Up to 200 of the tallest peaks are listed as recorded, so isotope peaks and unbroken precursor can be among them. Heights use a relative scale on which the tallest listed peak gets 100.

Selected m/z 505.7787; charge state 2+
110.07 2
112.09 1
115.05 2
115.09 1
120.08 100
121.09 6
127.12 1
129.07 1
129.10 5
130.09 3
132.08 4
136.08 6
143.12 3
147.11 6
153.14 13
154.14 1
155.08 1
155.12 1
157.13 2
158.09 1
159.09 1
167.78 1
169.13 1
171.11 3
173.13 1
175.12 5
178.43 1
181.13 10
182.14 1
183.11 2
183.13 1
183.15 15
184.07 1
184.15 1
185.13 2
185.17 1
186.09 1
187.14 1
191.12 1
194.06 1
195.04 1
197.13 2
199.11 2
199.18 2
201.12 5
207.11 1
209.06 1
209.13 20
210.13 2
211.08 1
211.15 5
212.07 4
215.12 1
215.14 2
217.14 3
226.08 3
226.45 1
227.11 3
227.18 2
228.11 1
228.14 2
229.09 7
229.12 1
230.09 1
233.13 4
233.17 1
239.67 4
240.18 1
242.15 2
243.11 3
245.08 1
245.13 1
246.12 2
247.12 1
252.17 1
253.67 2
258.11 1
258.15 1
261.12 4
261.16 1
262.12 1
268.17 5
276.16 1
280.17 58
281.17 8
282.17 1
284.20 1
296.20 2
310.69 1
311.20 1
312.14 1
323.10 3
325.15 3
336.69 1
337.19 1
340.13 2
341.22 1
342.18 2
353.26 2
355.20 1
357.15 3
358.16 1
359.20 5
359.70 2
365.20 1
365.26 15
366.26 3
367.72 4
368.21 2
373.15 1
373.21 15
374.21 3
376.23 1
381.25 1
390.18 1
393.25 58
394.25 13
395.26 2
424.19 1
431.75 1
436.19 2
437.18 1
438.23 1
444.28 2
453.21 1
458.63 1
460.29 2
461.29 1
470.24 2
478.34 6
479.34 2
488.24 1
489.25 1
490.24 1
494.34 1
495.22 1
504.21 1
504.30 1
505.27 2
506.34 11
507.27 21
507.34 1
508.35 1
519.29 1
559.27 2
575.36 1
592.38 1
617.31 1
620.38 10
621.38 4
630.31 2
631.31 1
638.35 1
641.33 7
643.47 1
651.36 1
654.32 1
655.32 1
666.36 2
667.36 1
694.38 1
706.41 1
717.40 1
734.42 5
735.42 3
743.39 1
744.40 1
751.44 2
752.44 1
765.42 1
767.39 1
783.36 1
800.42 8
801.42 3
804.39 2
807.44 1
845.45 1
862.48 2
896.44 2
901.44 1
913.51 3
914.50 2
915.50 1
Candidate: PLGLAADPEK
Conf.: strong
Also possible: none
PTMs: none
Share of listed intensity explained: 13%
Bond coverage: 9 of 9
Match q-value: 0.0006
Protein match: Chlorophyll a-b binding protein, chloroplastic (CAMPLR22A2D_LOCUS1931, A0A9R1J1J4)
Organism: Triticum aestivum
Precursor neutral mass: 1009.543 Da
Cleavage: one end was not made by the enzyme
Residues the ladder does not order: none
Peak labels:
129.10 → y1-18
130.09 → y1-17
147.11 → y1
183.15 → a2
184.15 → a2 M+1
211.15 → b2
258.15 → y2-18
268.17 → b3
276.16 → y2
353.26 → a4
355.20 → y3-18
373.21 → y3
374.21 → y3 M+1
381.25 → b4
488.24 → y4
559.27 → y5
630.31 → y6
638.35 → b7
717.40 → b8-18
743.39 → y7
744.40 → y7 M+1
800.42 → y8
801.42 → y8 M+1
913.51 → y9

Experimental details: The enzyme used for digestion was trypsin. Fragmentation technique: HCD.